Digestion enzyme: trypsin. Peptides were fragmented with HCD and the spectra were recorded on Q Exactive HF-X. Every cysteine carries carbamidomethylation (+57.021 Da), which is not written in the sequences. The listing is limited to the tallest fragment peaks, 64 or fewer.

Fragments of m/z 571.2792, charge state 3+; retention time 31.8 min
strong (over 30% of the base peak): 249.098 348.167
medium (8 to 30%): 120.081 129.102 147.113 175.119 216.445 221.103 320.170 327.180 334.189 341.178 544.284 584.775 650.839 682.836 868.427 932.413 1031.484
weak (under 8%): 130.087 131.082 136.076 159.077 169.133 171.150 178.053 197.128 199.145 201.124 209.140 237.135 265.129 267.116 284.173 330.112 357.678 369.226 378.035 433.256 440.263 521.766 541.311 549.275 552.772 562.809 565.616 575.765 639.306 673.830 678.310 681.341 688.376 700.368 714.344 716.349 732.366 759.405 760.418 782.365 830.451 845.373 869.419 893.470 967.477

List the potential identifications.
1. [Gln->pyro-Glu]-QHVPVHVSEEM[Oxidation]VGHK (high)

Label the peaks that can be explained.
y1-H2O 129.102, y1-NH3 130.087, y1 147.113, int(VP-CO) 169.133, int(VP) 197.128, int(HV-CO) 209.140, a2 221.103, int(HV) 237.135, b2 249.098, y2 284.173, a3 320.170, int(HVP) 334.189, b6 2+ 341.178, b3 348.167, int(HVPV) 433.256, y4 440.263, b5 544.284, y10-CH4SO 2+ 552.772, y10-H2O 2+ 575.765, y10 2+ 584.775, y12-CH4SO 2+ 650.839, y12-H2O 2+ 673.830, b6 681.341, y12 2+ 682.836, y13-CH4SO 2+ 700.368, y6 716.349, y13 2+ 732.366, y7 845.373, y8 932.413, y9 1031.484

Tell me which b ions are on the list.
b2, b3, b5 and b6.

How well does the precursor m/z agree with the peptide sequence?
Theoretical m/z = 571.2789, thus error = +0.6 ppm.

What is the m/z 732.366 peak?
Ion y13 2+ is the peak at m/z 732.366: the last 13 residues (VPVHVSEEMVGHK), charge 2+.

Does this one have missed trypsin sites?
None present.